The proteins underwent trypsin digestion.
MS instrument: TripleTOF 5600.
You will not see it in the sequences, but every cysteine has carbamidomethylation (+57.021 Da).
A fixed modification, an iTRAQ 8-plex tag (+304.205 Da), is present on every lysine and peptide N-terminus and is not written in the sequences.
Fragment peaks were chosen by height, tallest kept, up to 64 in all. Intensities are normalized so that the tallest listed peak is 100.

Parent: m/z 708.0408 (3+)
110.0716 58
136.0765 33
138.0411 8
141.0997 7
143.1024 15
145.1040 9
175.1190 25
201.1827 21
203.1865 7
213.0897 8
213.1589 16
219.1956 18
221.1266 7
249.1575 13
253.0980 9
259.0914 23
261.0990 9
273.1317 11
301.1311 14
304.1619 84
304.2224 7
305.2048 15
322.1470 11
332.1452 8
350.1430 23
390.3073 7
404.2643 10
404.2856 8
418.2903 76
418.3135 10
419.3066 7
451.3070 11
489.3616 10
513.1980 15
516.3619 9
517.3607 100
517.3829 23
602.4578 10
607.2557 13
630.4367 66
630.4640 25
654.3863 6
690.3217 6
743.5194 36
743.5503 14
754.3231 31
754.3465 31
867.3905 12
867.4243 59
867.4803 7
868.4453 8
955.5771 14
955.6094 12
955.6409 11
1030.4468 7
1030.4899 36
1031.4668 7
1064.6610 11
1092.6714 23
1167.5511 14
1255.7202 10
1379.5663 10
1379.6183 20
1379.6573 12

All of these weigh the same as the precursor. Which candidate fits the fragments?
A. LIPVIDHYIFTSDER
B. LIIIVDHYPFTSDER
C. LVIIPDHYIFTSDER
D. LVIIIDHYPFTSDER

C
Count the b and y ions that match: 10 for A, 4 for B, 15 for C and 9 for D.

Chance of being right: 99%
Matched peaks: 175.1190 -> y1; 304.1619 -> y2; 754.3465 -> y6; 867.4243 -> y7; 1030.4899 -> y8; 1167.5511 -> y9; 1379.6183 -> y11; 690.3217 -> y11++; 418.2903 -> b1; 517.3607 -> b2; 630.4367 -> b3; 743.5194 -> b4; 955.6094 -> b6; 1092.6714 -> b7; 1255.7202 -> b8; 390.3073 -> a1; 489.3616 -> a2; 602.4578 -> a3; 213.1589 -> int VI; 301.1311 -> int HY; 350.1430 -> int PDH; 110.0716 -> immonium H; 136.0765 -> immonium Y